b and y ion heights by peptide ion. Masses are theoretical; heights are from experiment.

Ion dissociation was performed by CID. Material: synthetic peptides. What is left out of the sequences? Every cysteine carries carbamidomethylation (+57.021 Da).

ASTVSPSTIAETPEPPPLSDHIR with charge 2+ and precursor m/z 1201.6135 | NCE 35
425.262	60	y3
540.289	20	y4
627.321	30	y5
630.309	10	b7
740.405	10	y6
837.458	30	y7
844.441	40	b9
915.478	20	b10
930.479	20	y17(2+)
934.510	80	y8
979.005	250	y18(2+)
1022.521	130	y19(2+)
1031.563	999	y9
1044.521	30	b11
1072.055	40	y20(2+)
1114.558	20	b22(2+)
1122.579	60	y21(2+)
1145.568	80	b12
1160.606	50	y10
1166.095	20	y22(2+)
1257.659	709	y11
1358.706	350	y12
1371.664	160	b14
1487.749	120	y13
1558.786	280	y14
1671.870	50	y15
1772.918	20	y16
1775.906	20	b18
1859.950	20	y17
1957.003	50	y18

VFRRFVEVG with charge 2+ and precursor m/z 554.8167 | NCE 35
175.108	30	y2
247.144	20	b2
280.177	60	b4(2+)
353.711	40	b5(2+)
403.245	100	b3
431.748	50	y7(2+)
467.767	999	b7(2+)
505.283	50	y8(2+)
517.301	160	b8(2+)
559.346	10	b4
706.415	70	b5

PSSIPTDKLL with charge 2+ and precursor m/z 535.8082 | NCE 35
185.092	50	b2
245.186	50	y2
272.124	70	b3
343.708	70	y6(2+)
373.281	50	y3
385.208	310	b4
413.719	40	b8(2+)
470.261	609	b9(2+)
482.261	30	b5
488.308	20	y4
583.309	10	b6
589.356	30	y5
686.408	999	y6
698.336	60	b7
799.492	40	y7
826.430	170	b8
886.524	110	y8
939.515	120	b9
973.556	40	y9

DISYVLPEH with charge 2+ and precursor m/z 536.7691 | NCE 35
156.077	20	y1
229.118	330	b2
297.666	50	y5(2+)
316.150	130	b3
379.198	20	y6(2+)
382.172	809	y3
422.714	210	y7(2+)
479.214	160	b4
495.256	859	y4
578.282	529	b5
594.325	699	y5
691.366	579	b6
757.388	240	y6
844.420	999	y7

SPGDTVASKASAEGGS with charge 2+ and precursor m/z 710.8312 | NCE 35
242.114	40	b3
349.135	80	y4
357.140	230	b4
420.173	70	y5
422.214	30	b9(2+)
458.188	110	b5
507.205	70	y6
536.767	10	b12(2+)
557.257	350	b6
578.242	160	y7
601.288	320	b13(2+)
618.789	20	y14(2+)
628.294	250	b7
629.799	200	b14(2+)
658.310	170	b15(2+)
667.315	200	y15(2+)
715.326	30	b8
793.369	529	y9
843.421	150	b9
864.406	999	y10
914.458	190	b10
963.474	340	y11
1001.490	200	b11
1064.522	250	y12
1072.527	250	b12
1179.549	40	y13
1201.570	140	b13
1236.570	70	y14
1258.591	10	b14

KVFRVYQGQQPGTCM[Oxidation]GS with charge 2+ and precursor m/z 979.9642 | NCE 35
470.137	42	y4
531.340	42	b4
628.207	14	y6
630.409	42	b5
694.875	14	b12(2+)
725.259	902	y7
792.848	14	y14(2+)
793.472	139	b6
825.414	69	b14(2+)
853.318	83	y8
866.383	55	y15(2+)
898.932	42	b15(2+)
915.917	83	y16(2+)
921.531	222	b7
927.443	361	b16(2+)
1038.398	69	y10
1106.611	208	b9
1166.457	55	y11
1234.669	999	b10
1329.520	42	y12
1331.722	42	b11
1388.743	42	b12
1489.791	42	b13
1584.689	28	y14

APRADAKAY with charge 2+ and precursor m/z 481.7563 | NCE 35
182.081	140	y1
253.118	210	y2
355.701	220	b7(2+)
381.213	30	y3
391.219	999	b8(2+)
397.711	10	y7(2+)
446.238	20	y8(2+)
452.250	280	y4
511.262	480	b5
582.299	230	b6
710.394	490	b7
781.432	20	b8